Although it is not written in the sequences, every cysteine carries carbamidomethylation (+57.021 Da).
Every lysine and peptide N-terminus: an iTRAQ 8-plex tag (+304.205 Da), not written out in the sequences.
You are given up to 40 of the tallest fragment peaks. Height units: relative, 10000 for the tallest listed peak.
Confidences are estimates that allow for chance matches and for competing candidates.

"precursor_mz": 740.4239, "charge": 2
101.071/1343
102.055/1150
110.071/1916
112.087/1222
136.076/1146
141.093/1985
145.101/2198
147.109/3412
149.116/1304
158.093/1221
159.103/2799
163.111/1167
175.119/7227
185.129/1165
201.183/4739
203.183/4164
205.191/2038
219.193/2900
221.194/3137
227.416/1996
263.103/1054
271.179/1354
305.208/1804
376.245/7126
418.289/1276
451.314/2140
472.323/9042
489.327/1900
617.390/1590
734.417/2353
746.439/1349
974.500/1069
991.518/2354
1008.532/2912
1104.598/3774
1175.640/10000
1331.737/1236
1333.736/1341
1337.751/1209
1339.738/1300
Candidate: ALQEFDLALR
Reliability: very strong, 99%
Elemental formula: C60[13C]7H110N17[15N]O19
Precursor mass error: -4.5 ppm
Share of listed intensity explained: 57%
Backbone bonds with an ion: 6 of 9
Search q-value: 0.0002
Annotation:
* 101.071 = imm. Q
* 102.055 = imm. E
* 112.087 = imm. R-NH3
* 158.093 = y1-NH3+
* 175.119 = y1+
* 185.129 = LA internal
* 263.103 = FD internal
* 271.179 = y2-NH3+
* 376.245 = b1+
* 472.323 = y4+
* 489.327 = b2+
* 617.390 = b3+
* 734.417 = y6+
* 746.439 = b4+
* 974.500 = y8-NH3+
* 991.518 = y8+
* 1008.532 = b6+
* 1104.598 = y9+
* 1175.640 = b8-NH3+

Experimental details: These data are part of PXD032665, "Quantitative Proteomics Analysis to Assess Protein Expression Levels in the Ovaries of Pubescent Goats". This one is from Capra hircus. The proteins had been digested by trypsin. Instrument used: Q Exactive HF.